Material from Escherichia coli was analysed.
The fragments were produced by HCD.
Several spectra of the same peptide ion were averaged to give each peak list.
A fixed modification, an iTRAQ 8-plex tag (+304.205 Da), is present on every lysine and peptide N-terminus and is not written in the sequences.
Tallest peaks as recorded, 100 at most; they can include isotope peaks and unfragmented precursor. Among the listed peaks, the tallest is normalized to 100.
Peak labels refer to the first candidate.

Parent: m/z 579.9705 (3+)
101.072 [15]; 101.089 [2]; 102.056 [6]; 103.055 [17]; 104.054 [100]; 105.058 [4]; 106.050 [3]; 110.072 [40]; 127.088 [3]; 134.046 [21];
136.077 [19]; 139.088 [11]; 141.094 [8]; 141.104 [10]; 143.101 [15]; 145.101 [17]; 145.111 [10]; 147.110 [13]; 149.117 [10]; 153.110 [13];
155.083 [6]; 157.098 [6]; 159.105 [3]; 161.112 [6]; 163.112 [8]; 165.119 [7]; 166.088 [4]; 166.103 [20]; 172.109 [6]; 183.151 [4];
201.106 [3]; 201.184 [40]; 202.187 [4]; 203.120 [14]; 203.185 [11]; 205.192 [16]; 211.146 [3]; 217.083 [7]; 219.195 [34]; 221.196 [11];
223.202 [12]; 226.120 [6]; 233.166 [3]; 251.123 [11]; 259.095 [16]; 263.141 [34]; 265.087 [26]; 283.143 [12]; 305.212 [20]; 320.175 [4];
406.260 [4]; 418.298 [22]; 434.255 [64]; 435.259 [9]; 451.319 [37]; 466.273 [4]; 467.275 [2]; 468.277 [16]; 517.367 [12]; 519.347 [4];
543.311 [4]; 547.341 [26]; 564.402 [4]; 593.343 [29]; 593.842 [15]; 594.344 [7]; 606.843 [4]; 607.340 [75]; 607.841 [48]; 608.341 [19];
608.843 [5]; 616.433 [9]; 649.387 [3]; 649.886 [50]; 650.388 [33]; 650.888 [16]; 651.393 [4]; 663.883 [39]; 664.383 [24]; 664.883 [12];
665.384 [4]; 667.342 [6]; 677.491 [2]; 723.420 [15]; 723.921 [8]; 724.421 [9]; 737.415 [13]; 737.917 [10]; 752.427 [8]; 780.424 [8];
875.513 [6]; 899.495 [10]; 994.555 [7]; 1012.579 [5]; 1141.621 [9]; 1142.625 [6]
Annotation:
  134.046 y1 +D
  265.087 y2 +M
  434.255 b1 +E
  547.341 b2 +I
  466.273 b5²⁺ +PMR
  543.311 b7²⁺ +PG
  607.340 b8²⁺ +Q
  663.883 b9²⁺ +L
  737.415 b10²⁺ +F
  406.260 a1
  519.347 a2
  283.143 int(PGQ)
  667.342 int(PMRPGQ)
  101.072 Imm-Q
  102.056 Imm-E
  104.054 Imm-M
  305.212 cleaved tag
  105.058 Imm-M+i
  435.259 b1+i
  607.841 b8²⁺+i
  608.341 b8²⁺+2i
  608.843 b8²⁺+3i
  664.383 b9²⁺+i
  664.883 b9²⁺+2i
  665.384 b9²⁺+3i
  737.917 b10²⁺+i
Leading candidate: EIPMRPGQLFMD - 0.99
Explained intensity: 40%
Stretches of unproven order: P3-R5, P6-G7